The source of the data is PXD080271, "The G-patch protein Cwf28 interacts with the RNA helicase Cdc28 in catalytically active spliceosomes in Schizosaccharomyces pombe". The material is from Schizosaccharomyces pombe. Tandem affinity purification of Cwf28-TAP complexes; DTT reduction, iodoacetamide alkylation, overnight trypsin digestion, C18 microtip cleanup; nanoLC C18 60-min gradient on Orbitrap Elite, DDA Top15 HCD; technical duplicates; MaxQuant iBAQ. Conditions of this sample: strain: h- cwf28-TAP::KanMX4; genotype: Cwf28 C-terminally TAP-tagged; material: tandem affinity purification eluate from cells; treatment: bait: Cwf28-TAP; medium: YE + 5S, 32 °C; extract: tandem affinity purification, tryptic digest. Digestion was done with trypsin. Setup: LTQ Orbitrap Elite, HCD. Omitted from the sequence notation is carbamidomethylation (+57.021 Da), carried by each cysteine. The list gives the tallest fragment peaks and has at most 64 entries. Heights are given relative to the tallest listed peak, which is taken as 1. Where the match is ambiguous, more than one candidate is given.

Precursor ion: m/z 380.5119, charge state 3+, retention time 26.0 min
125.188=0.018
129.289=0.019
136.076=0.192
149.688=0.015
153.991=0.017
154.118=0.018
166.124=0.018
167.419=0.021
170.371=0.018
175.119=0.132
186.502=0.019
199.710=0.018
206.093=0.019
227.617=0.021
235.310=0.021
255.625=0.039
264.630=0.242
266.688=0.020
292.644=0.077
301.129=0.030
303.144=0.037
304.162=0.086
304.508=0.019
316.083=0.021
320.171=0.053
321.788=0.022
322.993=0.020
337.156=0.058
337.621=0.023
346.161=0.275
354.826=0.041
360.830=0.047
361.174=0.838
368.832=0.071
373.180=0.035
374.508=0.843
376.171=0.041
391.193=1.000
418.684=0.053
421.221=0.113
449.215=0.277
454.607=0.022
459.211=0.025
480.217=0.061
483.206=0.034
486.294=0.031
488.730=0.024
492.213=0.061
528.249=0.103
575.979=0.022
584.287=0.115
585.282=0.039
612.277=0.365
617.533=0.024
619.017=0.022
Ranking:
#1 YREYHSER: 0.99
PTMs: none | Elemental formula: C49H70N16O16 | Precursor error: -1.5 ppm | Matched intensity: 69% | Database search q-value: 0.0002 | Protein match: Pre-mRNA-splicing factor cwf28 (cwf28, O43031) | Order taken from the database: none
Ions assigned:
Imm-Y	136.076
y1	175.119
y4-H2O++	255.625
y4++	264.630
internal-YH	301.129
b2-NH3	303.144
y2	304.162
b2	320.171
y5-H2O++	337.156
y5++	346.161
y3-H2O	373.180
precursor-H2O+++	374.508
y3	391.193
b6++	418.684
a3	421.221
b3	449.215
y7-NH3++	480.217
b7++	483.206
y7++	488.730
y4	528.249
b4	612.277